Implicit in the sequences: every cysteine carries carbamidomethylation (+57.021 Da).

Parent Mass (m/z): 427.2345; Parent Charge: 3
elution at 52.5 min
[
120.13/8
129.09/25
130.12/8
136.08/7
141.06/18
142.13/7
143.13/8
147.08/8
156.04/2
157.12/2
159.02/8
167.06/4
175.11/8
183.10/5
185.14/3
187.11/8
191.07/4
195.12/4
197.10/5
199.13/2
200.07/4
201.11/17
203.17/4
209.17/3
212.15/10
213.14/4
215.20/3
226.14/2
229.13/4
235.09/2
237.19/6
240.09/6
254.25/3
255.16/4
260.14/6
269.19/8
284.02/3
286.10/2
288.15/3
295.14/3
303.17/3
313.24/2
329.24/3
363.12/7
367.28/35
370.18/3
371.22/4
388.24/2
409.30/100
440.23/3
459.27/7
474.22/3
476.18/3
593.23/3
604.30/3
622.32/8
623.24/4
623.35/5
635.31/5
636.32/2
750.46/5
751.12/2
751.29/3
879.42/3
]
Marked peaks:
147.08 → y1 +K
260.14 → y2 +I
388.24 → y3 +Q
459.27 → y4 +A
622.32 → y5 +Y
750.46 → y6 +K
879.42 → y7 +E
440.23 → y7^2
187.11 → b2 +AD
201.11 → b4^2 +LT
129.09 → y1-H2O
370.18 → y3-H2O
371.22 → y3-NH3
159.02 → a2
136.08 → Y immonium
623.24 → y5 M+1
Sequence: ADLTEKYAQIK
Assignment confidence: 0.99
Mods: none
Chemical formula: C57H94N14O19
Theoretical neutral mass: 1278.6820 Da
Intensity explained: 26%
Bond coverage: 8 of 10
Protein's organism: Escherichia coli
Precursor neutral mass: 1278.682 Da
Order not shown by the fragments: A1-D2, L3-T4

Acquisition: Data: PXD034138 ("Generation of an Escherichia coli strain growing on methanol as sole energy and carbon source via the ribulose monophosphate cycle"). Sample: Escherichia coli. Protease used: trypsin. Instrument = Orbitrap Fusion Lumos. Fragments were measured at unit resolution, so match them within 0.5 m/z.